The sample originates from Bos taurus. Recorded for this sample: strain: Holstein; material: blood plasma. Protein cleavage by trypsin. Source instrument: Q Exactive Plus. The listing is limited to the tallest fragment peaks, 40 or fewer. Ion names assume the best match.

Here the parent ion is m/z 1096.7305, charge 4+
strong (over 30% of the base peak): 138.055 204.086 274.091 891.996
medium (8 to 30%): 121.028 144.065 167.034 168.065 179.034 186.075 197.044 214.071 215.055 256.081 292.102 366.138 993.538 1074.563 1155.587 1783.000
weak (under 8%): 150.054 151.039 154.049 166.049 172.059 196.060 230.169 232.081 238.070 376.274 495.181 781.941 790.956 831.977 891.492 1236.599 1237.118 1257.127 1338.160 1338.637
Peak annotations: none
ID: no peptide assigned